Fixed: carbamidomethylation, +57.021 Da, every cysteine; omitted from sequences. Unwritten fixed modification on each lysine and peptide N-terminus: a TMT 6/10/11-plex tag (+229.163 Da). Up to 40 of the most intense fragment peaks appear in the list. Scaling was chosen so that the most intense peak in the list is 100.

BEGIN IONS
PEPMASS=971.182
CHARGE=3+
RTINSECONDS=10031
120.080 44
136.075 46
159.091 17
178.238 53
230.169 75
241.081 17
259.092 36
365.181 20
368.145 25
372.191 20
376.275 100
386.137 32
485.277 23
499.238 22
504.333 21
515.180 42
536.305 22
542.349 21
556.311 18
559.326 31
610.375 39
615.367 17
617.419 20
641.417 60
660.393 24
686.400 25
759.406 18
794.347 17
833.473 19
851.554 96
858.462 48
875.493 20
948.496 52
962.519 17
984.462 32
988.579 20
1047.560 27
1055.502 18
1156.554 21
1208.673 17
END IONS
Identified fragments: y1 +K (376.28), y2 +Q (504.33), y3 +L (617.42), y5 +EE (875.49), y6 +L (988.58), y8 +GY (1208.67), b4 (615.37), b5 +A (686.40), b6 +F (833.47), b7 +D (948.50), b8 +V (1047.56), y5-NH3 (858.46), F immonium (120.08), Y immonium (136.08), intact tag (230.17)
Candidate sequences:
* VGQTAFDVADEDILGYLEELQK [99%]
Molecular formula: C125[13C]8H209N27[15N]2O43
Theoretical neutral mass: 2910.5268 Da
Backbone bonds with an ion: 11 of 21
Measured neutral mass: 2910.524 Da
Stretches of unproven order: V1-T4, A9-L14, G15-Y16

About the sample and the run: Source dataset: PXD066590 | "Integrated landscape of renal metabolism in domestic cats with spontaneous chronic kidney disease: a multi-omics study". Origin (species): Felis catus. The sample: material: kidney cortex. Cleaved with trypsin. Instrument | Orbitrap Fusion Lumos.